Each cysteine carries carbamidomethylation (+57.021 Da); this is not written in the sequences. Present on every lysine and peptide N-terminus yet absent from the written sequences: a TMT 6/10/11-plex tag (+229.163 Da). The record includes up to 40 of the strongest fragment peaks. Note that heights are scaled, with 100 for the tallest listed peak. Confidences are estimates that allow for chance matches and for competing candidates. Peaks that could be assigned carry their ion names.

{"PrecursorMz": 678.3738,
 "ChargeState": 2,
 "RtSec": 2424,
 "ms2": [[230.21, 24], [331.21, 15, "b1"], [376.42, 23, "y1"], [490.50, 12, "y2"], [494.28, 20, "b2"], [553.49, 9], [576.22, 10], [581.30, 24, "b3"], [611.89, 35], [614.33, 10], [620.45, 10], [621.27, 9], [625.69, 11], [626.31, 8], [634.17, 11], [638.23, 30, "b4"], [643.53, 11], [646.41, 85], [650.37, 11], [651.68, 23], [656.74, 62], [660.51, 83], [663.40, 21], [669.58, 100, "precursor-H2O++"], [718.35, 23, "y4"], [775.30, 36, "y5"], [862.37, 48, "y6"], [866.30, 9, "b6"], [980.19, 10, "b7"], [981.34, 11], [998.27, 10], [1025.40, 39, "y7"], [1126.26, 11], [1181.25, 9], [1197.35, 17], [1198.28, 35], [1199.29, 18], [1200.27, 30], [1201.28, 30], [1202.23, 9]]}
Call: TYSGPMNK
Est. probability: 99%
Chemical formula: C54[13C]8H100N12[15N]2O17S | Calculated monoisotopic mass: 1354.7321 Da | Precursor mass error: +0.7 ppm | Intensity explained: 39% | Cleavages seen: 6 of 7 | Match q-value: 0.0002 | Source protein: Protein POF1B (POF1B, Q8WVV4) | Protein positions: 54-61 | Observed mass: 1354.733 Da | Residues whose order the peaks leave open: P5-M6

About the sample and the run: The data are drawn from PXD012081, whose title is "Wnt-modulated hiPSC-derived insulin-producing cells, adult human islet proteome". This sample is of Homo sapiens origin. Recorded for this sample: run type: fraction series; material: hiPSC-derived pancreatic endocrine cells and adult pancreatic islets (mixed in TMT pool); extract: basic pH reversed-phase peptide fraction. The digestion used trypsin. Instrument and fragmentation method: Orbitrap Fusion, CID. Fragments were measured at unit resolution, so match them within 0.5 m/z.